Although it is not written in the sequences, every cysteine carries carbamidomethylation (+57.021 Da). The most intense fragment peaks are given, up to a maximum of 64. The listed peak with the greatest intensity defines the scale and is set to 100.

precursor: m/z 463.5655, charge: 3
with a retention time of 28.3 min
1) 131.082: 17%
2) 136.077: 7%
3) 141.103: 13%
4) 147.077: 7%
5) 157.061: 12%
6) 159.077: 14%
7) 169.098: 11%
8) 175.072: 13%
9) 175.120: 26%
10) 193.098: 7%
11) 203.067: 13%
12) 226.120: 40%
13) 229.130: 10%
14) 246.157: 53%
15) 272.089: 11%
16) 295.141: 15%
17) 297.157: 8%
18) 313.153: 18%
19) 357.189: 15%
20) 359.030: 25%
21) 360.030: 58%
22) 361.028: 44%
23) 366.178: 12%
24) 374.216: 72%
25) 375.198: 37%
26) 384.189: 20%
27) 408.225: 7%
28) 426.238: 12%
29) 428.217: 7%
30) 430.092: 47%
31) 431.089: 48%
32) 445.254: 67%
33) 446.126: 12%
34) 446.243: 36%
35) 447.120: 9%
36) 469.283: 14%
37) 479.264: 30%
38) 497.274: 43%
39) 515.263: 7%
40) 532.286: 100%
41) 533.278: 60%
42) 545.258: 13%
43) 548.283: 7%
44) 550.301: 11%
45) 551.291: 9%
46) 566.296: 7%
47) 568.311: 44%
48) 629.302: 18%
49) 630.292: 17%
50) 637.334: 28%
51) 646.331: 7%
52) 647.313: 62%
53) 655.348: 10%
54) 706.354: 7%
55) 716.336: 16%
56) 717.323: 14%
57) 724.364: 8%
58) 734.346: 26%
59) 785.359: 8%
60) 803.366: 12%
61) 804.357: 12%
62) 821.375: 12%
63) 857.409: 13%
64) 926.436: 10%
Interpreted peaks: 175.12: y1, 246.16: y2, 374.22: y3, 445.25: y4, 532.29: y5, 647.31: y6, 734.35: y7, 821.38: y8, 169.10: b2, 297.16: b3, 384.19: b4, 497.27: b5, 568.31: b6, 655.35: b7, 857.41: b9, 229.13: y2-NH3, 357.19: y3-NH3, 515.26: y5-NH3, 629.30: y6-H2O, 630.29: y6-NH3, 716.34: y7-H2O, 717.32: y7-NH3, 803.37: y8-H2O, 804.36: y8-NH3, 366.18: b4-H2O, 479.26: b5-H2O, 550.30: b6-H2O, 637.33: b7-H2O, 724.36: b8-H2O, 141.10: a2, 131.08: int AS-CO, 147.08: int SS-CO, 157.06: int SS-H2O, 159.08: int AS, 175.07: int SS, 203.07: int SN[Deamidated], 226.12: int PQ, 295.14: int PQS-H2O, 313.15: int PQS, 426.24: int PQSL
Putative peptide: APQSLASSN[Deamidated]SAQAR
How sure: strong
Runners-up: APQSLASSNSAQ[Deamidated]AR, very weak
Modifications: deamidation on N9 | Molecular formula: C55H93N19O23 | Calculated mass: 1387.6692 Da | Precursor mass error: +4.0 ppm | Intensity explained: 66% | Backbone bonds with an ion: 12 of 13 | From protein: Neuronal migration protein doublecortin (DCX, O43602) | Location: 158-171 | Taxon: Homo sapiens | Observed mass: 1387.675 Da

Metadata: Material from Homo sapiens was analysed. Digestion enzyme: trypsin. Peptide fragmentation: HCD.